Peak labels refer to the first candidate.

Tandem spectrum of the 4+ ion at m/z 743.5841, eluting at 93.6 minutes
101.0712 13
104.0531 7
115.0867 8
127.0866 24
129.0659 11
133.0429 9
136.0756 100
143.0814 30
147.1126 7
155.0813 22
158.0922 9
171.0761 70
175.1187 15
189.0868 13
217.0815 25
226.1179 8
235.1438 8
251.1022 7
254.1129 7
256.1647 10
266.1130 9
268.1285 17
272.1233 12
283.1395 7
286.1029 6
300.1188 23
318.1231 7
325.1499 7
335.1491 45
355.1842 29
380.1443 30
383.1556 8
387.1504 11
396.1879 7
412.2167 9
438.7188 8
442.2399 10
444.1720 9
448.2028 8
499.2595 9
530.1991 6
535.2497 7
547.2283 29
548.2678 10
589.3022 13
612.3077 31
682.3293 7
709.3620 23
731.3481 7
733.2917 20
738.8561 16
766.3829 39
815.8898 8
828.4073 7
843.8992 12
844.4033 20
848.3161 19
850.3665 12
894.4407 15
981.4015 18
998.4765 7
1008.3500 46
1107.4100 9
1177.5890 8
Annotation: 175.1187 (y_1 +R); 442.2399 (y_4 +PP[Oxidation]G); 499.2595 (y_5 +G); 612.3077 (y_6 +P[Oxidation]); 709.3620 (y_7 +P); 355.1842 (y_7²⁺); 766.3829 (y_8 +G); 894.4407 (y_9 +Q); 1177.5890 (y_12 +P[Oxidation]GI); 589.3022 (y_12²⁺); 682.3293 (y_14²⁺ +GE); 738.8561 (y_15²⁺ +P[Oxidation]); 155.0813 (b_2 +GP); 283.1395 (b_3 +Q); 850.3665 (b_10); 981.4015 (b_11 +M); 158.0922 (y_1-NH3); 266.1130 (b_3-NH3); 127.0866 (a_2); 254.1129 (internal-P[Oxidation]GT-H2O); 268.1285 (internal-GPP[Oxidation]); 272.1233 (internal-P[Oxidation]GT); 286.1029 (internal-P[Oxidation]GD); 300.1188 (internal-P[Oxidation]GE); 325.1499 (internal-GPP[Oxidation]G); 383.1556 (internal-PP[Oxidation]GD); 387.1504 (internal-P[Oxidation]GTD); 396.1879 (internal-QGPP[Oxidation]); 412.2167 (internal-P[Oxidation]GIQ); 444.1720 (internal-P[Oxidation]GTDG); 535.2497 (internal-PP[Oxidation]GPP[Oxidation]G); 101.0712 (Imm-Q); 104.0531 (Imm-M)
Likeliest peptide: GPQGPP[Oxidation]GDAGMP[Oxidation]GTDGAP[Oxidation]GEP[Oxidation]GIQGPP[Oxidation]GPP[Oxidation]GR
Conf.: long shot, 35%
Measured neutral mass: 2970.307 Da

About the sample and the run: Material from Brugia malayi was analysed. Conditions of this sample: material: whole worms; time: adult male; treatment: PNGase F deglycosylation in 18O water; extract: total tryptic peptides (no enrichment). The proteins underwent trypsin digestion. The mass spectrometer was Q Exactive.